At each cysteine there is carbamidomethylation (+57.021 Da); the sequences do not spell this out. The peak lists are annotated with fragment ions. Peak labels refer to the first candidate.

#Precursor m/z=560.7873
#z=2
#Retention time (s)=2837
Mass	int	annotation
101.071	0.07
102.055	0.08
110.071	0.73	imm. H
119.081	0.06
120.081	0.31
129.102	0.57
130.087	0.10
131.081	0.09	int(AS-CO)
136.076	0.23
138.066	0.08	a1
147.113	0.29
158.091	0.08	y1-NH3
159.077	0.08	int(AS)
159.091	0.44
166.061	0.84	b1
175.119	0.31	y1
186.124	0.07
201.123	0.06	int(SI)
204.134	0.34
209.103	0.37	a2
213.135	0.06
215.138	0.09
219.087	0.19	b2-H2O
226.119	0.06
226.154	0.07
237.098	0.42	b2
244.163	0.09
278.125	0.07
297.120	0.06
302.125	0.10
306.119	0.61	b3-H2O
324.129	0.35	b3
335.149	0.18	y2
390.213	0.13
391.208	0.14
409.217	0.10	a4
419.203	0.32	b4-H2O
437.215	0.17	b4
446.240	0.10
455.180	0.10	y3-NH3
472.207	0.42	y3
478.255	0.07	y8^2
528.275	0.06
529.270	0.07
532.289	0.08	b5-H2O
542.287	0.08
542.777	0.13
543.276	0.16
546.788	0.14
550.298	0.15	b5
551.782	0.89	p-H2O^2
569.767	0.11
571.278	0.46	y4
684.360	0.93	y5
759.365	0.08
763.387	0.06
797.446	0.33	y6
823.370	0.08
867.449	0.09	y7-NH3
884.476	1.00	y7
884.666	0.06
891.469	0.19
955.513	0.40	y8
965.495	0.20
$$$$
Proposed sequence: [+27.9949]-HASILVHCR, probability 90%
Elemental formula: C47H77N17O13S
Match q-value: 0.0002
Protein match: Receptor-type tyrosine-protein phosphatase C (Ptprc, P06800)
Residues: 1150-1158
Species: Mus musculus
Observed mass: 1119.560 Da

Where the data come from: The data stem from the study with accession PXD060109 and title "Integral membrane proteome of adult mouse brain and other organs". Organism of origin: Mus musculus. Conditions of this sample: genotype: wild type; material: spleen; extract: integral membrane fraction (carbonate-extracted); time: adult. The digest was prepared with trypsin.